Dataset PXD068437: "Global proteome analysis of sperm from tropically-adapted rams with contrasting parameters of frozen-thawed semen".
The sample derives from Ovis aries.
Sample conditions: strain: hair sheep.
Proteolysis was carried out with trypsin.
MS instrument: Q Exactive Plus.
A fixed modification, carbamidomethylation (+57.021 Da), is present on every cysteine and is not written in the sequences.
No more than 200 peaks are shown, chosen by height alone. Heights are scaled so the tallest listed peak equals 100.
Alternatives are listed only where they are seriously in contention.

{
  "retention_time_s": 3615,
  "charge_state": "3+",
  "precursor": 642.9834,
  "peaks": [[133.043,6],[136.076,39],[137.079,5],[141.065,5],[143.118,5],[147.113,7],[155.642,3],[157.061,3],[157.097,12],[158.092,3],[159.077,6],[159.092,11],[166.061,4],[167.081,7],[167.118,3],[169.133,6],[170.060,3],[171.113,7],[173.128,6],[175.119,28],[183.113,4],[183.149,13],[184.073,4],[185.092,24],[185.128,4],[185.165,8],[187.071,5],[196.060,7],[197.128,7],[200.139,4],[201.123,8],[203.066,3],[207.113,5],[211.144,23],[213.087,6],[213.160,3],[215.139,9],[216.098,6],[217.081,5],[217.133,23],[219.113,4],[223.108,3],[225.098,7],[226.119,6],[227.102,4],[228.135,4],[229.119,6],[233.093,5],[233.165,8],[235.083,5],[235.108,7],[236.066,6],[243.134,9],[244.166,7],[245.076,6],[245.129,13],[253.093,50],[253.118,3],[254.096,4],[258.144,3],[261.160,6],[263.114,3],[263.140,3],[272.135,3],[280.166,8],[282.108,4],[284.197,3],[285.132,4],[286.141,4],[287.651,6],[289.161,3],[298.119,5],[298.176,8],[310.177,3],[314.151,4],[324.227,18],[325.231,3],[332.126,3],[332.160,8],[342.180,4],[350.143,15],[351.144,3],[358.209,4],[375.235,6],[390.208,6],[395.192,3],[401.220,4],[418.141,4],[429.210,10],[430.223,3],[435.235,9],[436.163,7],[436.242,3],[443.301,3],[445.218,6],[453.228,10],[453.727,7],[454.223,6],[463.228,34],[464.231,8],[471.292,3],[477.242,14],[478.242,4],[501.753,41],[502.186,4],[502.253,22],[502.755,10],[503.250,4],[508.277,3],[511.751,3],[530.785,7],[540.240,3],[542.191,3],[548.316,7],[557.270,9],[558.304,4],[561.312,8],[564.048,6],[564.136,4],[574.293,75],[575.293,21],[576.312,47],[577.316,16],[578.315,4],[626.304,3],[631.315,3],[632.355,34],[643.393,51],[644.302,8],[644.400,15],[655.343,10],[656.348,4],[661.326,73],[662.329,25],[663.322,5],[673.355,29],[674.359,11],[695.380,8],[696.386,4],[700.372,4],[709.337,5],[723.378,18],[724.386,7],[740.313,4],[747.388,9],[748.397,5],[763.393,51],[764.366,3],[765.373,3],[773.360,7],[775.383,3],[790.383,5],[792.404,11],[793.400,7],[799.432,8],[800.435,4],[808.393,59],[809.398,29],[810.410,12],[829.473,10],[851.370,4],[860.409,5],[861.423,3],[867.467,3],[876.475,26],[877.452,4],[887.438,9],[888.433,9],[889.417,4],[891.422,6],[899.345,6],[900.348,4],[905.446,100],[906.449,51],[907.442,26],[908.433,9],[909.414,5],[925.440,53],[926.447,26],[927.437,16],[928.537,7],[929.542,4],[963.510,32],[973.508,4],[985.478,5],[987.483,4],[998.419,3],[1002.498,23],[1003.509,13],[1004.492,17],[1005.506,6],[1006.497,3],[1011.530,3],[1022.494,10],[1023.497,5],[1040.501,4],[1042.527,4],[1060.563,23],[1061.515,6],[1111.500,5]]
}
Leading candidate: DHPLLFSDPPFSPSTNR, probability 99%
Mods: none; Molecular formula: C87H127N23O27; Calculated mass: 1925.9272 Da; Mass error: +0.6 ppm; Explained intensity: 59%; Bonds covered: 14 of 16; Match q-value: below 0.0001; Residues the ladder does not order: D1-H2, S7-D8
Peak assignments: 175.12 (y1), 289.16 (y2), 390.21 (y3), 477.24 (y4), 574.29 (y5), 287.65 (y5 2+), 661.33 (y6), 808.39 (y7), 905.45 (y8), 453.23 (y8 2+), 1002.50 (y9), 501.75 (y9 2+), 253.09 (b2), 350.14 (b3), 463.23 (b4), 576.31 (b5), 723.38 (b6), 925.44 (b8), 1022.49 (b9), 511.75 (b9 2+), 158.09 (y1-NH3), 272.14 (y2-NH3), 557.27 (y5-NH3), 790.38 (y7-H2O), 887.44 (y8-H2O), 985.48 (y9-NH3), 235.08 (b2-H2O), 445.22 (b4-H2O), 558.30 (b5-H2O), 792.40 (b7-H2O), 454.22 (b8-H2O 2+), 225.10 (a2), 435.24 (a4), 548.32 (a5), 157.10 (internal-SP-CO), 167.08 (internal-SP-H2O), 183.15 (internal-PL-CO), 185.09 (internal-SP), 203.07 (internal-SD), 207.11 (internal-FS-CO), 211.14 (internal-PL), 213.09 (internal-DP), 216.10 (internal-TN), 217.13 (internal-PF-CO), 233.17 (internal-LF-CO), 235.11 (internal-FS), 245.13 (internal-PF), 261.16 (internal-LF), 286.14 (internal-PST), 314.15 (internal-PFS-H2O), 324.23 (internal-PLL), 332.16 (internal-PFS), 342.18 (internal-PPF), 429.21 (internal-PPFS), 471.29 (internal-PLLF), 673.36 (internal-PLLFSD), 254.10 (b2 13C), 325.23 (internal-PLL 13C), 351.14 (b3 13C), 436.24 (a4 13C), 453.73 (y8 2+ 13C), 464.23 (b4 13C), 478.24 (y4 13C), 502.25 (y9 2+ 13C), 502.76 (y9 2+ 13C2), 575.29 (y5 13C), 577.32 (b5 13C), 578.32 (b5 13C2), 662.33 (y6 13C), 674.36 (internal-PLLFSD 13C), 724.39 (b6 13C), 793.40 (b7-H2O 13C), 809.40 (y7 13C), 888.43 (y8-H2O 13C), 906.45 (y8 13C), 926.45 (b8 13C), 1003.51 (y9 13C), 1023.50 (b9 13C)